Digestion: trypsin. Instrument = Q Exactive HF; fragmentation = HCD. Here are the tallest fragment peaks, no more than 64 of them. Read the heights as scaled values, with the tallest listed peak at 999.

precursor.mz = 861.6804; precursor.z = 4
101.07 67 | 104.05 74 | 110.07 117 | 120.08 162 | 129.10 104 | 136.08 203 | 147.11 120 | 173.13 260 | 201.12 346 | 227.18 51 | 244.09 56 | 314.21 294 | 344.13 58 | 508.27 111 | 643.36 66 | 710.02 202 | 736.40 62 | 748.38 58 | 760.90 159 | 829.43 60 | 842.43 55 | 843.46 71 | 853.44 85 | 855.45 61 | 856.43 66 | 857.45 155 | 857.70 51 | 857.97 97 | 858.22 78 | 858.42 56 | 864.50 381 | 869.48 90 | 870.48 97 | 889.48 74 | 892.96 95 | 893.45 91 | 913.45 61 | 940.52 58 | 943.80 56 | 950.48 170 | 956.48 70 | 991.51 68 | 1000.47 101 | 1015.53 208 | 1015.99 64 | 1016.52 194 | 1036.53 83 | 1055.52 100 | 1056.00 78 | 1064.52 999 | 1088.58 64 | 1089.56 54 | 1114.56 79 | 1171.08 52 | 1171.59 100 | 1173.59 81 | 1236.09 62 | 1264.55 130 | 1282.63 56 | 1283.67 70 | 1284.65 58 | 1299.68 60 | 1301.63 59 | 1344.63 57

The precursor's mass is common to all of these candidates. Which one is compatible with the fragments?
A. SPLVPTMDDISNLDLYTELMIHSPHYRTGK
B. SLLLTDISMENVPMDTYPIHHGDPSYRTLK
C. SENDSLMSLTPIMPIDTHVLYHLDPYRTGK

B, peptide SLLLTDISMENVPMDTYPIHHGDPSYRTLK.

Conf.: confident, 99%
Fragment annotation:
147.11: y1
864.50: y7
1036.53: y9
1173.59: y10
760.90: y13++
842.43: y14++
892.96: y15++
950.48: y16++
1015.99: y17++
1064.52: y18++
710.02: y18+++
1171.08: y20++
1344.63: y23++
201.12: b2
314.21: b3
643.36: b6
129.10: y1-H2O
1055.52: y18-H2O++
1056.00: y18-NH3++
173.13: a2
227.18: internal-LL
244.09: internal-EN
344.13: internal-PMD
104.05: immonium M
110.07: immonium H
136.08: immonium Y
1171.59: y20++ 13C